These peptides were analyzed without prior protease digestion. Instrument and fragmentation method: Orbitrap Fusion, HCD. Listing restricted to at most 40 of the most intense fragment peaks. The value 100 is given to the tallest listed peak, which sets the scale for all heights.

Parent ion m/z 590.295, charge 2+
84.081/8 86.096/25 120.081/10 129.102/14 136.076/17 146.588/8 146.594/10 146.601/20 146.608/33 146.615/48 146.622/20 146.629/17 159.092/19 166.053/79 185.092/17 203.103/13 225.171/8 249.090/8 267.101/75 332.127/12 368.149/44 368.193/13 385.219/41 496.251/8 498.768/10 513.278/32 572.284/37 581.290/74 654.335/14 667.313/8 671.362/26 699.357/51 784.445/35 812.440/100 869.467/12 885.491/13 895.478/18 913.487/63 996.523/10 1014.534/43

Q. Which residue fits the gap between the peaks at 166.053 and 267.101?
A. Measured gap 101.048 versus residue mass 101.048: a match to threonine (T).

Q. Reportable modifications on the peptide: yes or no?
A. Yes. On the peptide: oxidation on M9.

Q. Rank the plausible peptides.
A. RLDQWLTTM[+15.9949] - 0.99

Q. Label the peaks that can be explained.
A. 86.096 = imm. L/I; 159.092 = imm. W; 166.053 = y(1); 203.103 = y(2)-CH4SO; 249.090 = y(2)-H2O; 267.101 = y(2); 368.149 = y(3); 368.193 = b(3)-NH3; 385.219 = b(3); 496.251 = b(4)-NH3; 498.768 = b(8)-H2O^2; 513.278 = b(4); 581.290 = precursor-H2O^2; 667.313 = y(5); 671.362 = a(5); 699.357 = b(5); 784.445 = a(6); 812.440 = b(6); 885.491 = a(7); 895.478 = b(7)-H2O; 913.487 = b(7); 996.523 = b(8)-H2O; 1014.534 = b(8)